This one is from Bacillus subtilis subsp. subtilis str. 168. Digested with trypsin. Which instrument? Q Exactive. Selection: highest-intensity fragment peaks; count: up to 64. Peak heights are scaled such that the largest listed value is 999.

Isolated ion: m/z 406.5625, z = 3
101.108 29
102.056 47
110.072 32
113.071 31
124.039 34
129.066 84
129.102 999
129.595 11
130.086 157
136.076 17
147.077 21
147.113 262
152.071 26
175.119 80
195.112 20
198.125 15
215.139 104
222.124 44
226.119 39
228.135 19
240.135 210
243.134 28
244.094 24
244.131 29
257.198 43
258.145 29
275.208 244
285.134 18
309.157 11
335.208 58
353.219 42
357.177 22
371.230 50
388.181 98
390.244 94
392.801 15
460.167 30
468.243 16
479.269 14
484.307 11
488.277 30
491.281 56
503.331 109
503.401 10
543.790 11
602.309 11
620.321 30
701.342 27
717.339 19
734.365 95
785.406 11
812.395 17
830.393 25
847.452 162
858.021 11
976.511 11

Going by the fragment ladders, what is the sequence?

Precursor (3+) at m/z 406.5625: neutral mass 1216.666 Da.

Starting from water plus a proton (19.018), the y series reads from the C-terminus:
y1 147.113: +128.095 = K
y2 275.208: +128.095 = K
y4 491.281: +216.073 = a gap that may be D + T, or E + S (this step gives no order)
y5 620.321: +129.040 = E
y6 734.365: +114.044 = N
y7 847.452: +113.087 = L/I
Beyond the last y ion, up to the whole peptide (MH+): 370.22 = an unread stretch

b-ion ladder, read starting at the N-terminus, from a single proton (1.007):
b2 243.134: +242.127 = a gap that may be E + L/I, or K + N (this step gives no order)
b3 371.230: +128.096 = K
b4 484.307: +113.077 = L/I

So far the sequence reads [242.127 Da]KLNE[216.073 Da]KK, with masses in place of the unread parts. I and L are not distinguished.

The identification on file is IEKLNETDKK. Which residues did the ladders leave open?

- IE: calculated 242.127, observed 242.127
- TD: calculated 216.075, observed 216.073
The peptide's calculated mass is 1216.666 Da.

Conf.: secure
Marked peaks: y(1) 147.113; y(2) 275.208; y(4) 491.281; y(5) 620.321; y(6) 734.365; y(7) 847.452; y(8) 2+ 488.277; b(2) 243.134; b(3) 371.230; b(4) 484.307; y(1)-H2O 129.102; y(1)-NH3 130.086; y(2)-H2O 257.198; y(2)-NH3 2+ 129.595; y(5)-H2O 602.309; y(6)-NH3 717.339; y(8)-H2O 2+ 479.269; y(9)-H2O 2+ 543.790; b(3)-H2O 353.219; a(2) 215.139; int(LNE) 357.177; int(NETD) 460.167; Imm-K 101.108; Imm-E 102.056